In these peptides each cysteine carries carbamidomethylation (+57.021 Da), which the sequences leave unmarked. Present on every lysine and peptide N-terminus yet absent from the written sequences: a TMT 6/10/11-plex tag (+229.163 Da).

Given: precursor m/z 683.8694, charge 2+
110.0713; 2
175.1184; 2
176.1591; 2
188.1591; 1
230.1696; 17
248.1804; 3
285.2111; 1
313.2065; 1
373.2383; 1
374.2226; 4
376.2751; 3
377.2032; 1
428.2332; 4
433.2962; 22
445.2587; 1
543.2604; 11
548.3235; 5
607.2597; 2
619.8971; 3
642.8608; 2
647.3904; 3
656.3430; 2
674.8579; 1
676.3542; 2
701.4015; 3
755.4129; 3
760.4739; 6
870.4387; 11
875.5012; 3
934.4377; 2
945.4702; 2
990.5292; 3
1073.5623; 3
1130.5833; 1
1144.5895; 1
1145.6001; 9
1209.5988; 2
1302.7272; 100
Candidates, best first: {"M[Oxidation]DDLVDGK": "confident, 99%"}
Modified residues: oxidation on M1
Elemental formula: C52[13C]8H101N11[15N]2O20S
Error: +2.0 ppm
Intensity explained: 40%
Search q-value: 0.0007
Protein match: Reticulocalbin-3 (NEMVEDRAFT_v1g174458, A7SUH8)
Location: 127-134
Fragment ions:
230.1696  tag ion
376.2751  y1
377.2032  b1
428.2332  b2-CH4SO
433.2962  y2
543.2604  b3-CH4SO
548.3235  y3
607.2597  b3
647.3904  y4
656.3430  b4-CH4SO
674.8579  parent-H2O(2+)
755.4129  b5-CH4SO
760.4739  y5
870.4387  b6-CH4SO
875.5012  y6
934.4377  b6
990.5292  y7

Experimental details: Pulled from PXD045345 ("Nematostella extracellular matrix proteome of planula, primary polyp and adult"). In terms of species, the sample is from Nematostella vectensis. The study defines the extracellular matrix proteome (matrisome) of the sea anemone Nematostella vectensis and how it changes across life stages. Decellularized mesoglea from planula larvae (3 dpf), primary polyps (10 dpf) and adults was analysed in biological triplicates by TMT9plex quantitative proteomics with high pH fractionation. Recorded for this sample: material: decellularized mesoglea (extracellular matrix). The peptides result from digestion with trypsin. The data come from Q Exactive.